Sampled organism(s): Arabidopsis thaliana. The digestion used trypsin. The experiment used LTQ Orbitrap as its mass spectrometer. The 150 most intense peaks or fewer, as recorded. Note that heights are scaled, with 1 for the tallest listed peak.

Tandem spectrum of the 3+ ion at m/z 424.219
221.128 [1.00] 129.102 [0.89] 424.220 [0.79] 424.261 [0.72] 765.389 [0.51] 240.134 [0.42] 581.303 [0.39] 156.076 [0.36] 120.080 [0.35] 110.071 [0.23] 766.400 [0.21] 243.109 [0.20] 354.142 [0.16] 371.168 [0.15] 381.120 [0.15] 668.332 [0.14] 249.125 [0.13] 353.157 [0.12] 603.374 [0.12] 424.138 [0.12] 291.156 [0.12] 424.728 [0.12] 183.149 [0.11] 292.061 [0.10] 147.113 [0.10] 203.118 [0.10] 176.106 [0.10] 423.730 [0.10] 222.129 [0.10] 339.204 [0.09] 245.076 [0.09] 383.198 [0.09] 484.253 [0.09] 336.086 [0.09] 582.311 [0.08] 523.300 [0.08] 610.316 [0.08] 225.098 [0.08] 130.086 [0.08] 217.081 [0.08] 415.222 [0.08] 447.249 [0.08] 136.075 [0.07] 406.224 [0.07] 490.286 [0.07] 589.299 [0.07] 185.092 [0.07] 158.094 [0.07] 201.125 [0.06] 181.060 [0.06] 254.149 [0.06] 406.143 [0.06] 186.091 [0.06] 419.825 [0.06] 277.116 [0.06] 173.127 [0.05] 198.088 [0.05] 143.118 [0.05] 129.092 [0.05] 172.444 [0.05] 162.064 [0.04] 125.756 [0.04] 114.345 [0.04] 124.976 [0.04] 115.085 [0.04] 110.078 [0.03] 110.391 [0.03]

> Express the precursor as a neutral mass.
Result 1269.635 Da; calc: (m/z − 1.00728) × 3.

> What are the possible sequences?
1. TFEKPSPIQSH: high

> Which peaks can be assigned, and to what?
m/z 156.08: y1
m/z 243.11: y2
m/z 371.17: y3
m/z 186.09: y3(2+)
m/z 484.25: y4
m/z 581.30: y5
m/z 291.16: y5(2+)
m/z 668.33: y6
m/z 765.39: y7
m/z 383.20: y7(2+)
m/z 447.25: y8(2+)
m/z 249.13: b2
m/z 225.10: y2-18
m/z 353.16: y3-18
m/z 354.14: y3-17
m/z 221.13: a2
m/z 424.22: parent(3+)
m/z 185.09: int. PS
m/z 339.20: int. PIQ
m/z 610.32: int. PSPIQS
m/z 110.07: imm. H
m/z 120.08: imm. F
m/z 222.13: a2+i
m/z 582.31: y5+i

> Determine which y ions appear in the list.
y1, y2, y3, y4, y5, y6, y7 and y8.